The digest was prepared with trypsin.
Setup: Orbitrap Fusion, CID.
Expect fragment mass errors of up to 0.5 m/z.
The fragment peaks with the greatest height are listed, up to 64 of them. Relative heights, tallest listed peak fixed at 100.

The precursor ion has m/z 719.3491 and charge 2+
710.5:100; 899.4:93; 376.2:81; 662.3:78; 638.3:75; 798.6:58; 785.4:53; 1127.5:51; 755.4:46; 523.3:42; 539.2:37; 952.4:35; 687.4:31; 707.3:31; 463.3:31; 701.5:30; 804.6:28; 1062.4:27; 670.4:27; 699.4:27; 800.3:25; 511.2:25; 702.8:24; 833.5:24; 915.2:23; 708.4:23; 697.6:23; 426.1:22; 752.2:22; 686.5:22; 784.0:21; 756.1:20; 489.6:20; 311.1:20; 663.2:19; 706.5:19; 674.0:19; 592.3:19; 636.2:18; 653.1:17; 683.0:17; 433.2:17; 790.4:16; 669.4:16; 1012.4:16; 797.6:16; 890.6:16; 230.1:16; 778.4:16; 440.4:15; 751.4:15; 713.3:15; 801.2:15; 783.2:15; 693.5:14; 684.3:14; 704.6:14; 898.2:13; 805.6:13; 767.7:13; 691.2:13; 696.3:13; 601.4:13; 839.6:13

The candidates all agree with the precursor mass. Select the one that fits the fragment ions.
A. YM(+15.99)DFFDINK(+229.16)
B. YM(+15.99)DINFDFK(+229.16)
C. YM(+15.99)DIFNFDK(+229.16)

B fits best.

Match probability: 99%
Annotated peaks:
311.1 → b2
376.2 → y1
426.1 → b3
511.2 → a4
523.3 → y2
539.2 → b4
636.2 → b5-NH3
638.3 → y3
653.1 → b5
710.5 → prec-H2O^2
783.2 → b6-NH3
785.4 → y4
800.3 → b6
801.2 → b6 M+1
898.2 → b7-NH3
899.4 → y5
915.2 → b7
1012.4 → y6
1062.4 → b8
1127.5 → y7